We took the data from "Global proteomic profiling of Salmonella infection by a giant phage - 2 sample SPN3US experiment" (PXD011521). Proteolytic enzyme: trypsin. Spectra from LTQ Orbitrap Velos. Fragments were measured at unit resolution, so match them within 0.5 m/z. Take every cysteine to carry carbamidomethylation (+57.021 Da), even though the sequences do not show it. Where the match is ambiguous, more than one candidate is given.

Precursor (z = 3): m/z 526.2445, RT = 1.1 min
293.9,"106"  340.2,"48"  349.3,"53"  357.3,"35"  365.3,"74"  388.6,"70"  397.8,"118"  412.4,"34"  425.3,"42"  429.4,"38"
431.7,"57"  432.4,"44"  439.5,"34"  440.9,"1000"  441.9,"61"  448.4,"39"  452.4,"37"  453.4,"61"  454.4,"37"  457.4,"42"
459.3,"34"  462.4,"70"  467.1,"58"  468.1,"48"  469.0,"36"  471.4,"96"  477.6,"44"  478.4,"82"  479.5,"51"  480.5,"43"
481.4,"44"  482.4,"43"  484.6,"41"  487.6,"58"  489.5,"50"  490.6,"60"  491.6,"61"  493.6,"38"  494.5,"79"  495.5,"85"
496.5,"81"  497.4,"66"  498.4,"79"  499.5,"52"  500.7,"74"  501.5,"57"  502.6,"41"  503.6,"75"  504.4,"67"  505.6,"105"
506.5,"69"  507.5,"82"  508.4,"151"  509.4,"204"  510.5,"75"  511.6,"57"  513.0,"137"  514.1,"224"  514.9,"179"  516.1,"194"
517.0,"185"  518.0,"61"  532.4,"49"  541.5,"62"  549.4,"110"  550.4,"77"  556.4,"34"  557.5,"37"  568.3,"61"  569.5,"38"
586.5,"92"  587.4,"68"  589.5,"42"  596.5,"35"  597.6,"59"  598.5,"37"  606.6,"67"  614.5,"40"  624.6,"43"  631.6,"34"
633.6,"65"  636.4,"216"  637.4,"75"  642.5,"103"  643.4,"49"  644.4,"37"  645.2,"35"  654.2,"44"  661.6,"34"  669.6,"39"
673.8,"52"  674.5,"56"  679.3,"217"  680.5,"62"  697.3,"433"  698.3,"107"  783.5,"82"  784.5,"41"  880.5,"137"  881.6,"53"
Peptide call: (fo)-HASDEEPFSALAFK (80%)
Observed mass: 1575.712 Da
Ions assigned:
440.9	y8++
697.3	b6
679.3	b6-H2O
636.4	y6
880.5	y8
397.8	b7++
549.4	y5
698.3	b6 isotope
505.6	y9++
642.5	b12++
471.4	b8++
478.4	y4
783.5	y7
637.4	y6 isotope
365.3	y3
680.5	b6-H2O isotope
568.3	b5
881.6	y8 isotope
784.5	y7 isotope